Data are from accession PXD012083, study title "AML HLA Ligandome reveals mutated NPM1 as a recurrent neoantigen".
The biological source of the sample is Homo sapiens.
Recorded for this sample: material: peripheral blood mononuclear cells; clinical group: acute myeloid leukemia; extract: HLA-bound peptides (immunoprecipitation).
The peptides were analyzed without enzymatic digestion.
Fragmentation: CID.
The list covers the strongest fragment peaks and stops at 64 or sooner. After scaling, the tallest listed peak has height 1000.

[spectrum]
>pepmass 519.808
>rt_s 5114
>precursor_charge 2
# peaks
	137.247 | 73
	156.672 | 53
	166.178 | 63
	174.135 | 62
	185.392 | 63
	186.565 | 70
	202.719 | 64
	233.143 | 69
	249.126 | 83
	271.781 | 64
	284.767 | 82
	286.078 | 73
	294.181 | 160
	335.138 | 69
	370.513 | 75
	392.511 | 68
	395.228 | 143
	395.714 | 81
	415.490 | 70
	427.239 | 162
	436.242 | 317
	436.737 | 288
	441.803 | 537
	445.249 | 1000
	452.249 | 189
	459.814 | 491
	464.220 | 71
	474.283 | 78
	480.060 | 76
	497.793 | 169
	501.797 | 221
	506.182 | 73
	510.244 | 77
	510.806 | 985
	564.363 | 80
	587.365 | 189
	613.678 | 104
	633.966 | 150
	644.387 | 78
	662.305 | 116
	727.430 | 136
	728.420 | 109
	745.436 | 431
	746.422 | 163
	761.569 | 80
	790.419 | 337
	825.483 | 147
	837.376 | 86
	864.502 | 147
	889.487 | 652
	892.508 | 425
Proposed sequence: GRIFIGTFK (very strong)
PTMs: none
Formula: C50H79N13O11
Calculated mass: 1037.6022 Da
Intensity explained: 32%
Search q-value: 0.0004
Neutral mass: 1037.601 Da
Residues whose order the peaks leave open: G1-R2, I3-F4
Peaks accounted for:
294.181	y(2)
395.228	y(3)
452.249	y(4)
825.483	y(7)
474.283	b(4)
587.365	b(5)
644.387	b(6)
745.436	b(7)
892.508	b(8)
727.430	b(7)-H2O
864.502	a(8)
510.806	p-H2O++